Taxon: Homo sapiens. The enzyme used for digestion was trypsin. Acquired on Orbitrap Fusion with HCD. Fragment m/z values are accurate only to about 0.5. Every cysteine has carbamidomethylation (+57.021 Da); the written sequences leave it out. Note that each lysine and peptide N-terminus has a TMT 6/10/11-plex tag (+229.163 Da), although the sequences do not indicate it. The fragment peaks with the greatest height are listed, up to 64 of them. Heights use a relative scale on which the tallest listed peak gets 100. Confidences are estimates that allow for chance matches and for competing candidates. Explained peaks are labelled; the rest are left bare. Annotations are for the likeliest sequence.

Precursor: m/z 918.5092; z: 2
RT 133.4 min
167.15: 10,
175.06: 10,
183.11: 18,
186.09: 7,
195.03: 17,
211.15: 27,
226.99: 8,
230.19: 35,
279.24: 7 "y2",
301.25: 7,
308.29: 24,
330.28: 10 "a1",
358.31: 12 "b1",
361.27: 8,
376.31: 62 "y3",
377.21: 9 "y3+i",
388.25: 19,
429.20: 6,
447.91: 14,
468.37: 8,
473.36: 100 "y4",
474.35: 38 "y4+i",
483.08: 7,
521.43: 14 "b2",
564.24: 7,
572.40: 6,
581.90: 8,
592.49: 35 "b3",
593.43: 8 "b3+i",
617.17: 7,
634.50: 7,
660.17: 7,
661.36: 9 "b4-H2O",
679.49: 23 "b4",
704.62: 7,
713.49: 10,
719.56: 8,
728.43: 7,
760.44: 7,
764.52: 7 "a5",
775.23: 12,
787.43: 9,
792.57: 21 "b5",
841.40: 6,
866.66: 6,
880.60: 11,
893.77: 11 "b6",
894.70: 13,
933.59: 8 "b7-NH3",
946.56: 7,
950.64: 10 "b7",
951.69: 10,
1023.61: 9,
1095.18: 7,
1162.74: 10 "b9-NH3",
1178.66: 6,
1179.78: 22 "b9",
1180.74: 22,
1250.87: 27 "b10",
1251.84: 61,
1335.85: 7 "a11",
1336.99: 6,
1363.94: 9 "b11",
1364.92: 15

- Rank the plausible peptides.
  QYASLTGTQALPPLF [confident, 99%]

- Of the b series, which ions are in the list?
  b1, b2, b3, b4, b5, b6, b7, b9, b10 and b11.

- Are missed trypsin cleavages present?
  None.

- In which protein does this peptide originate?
  Neutral alpha-glucosidase AB (GANAB, Q14697), residues 378 to 392.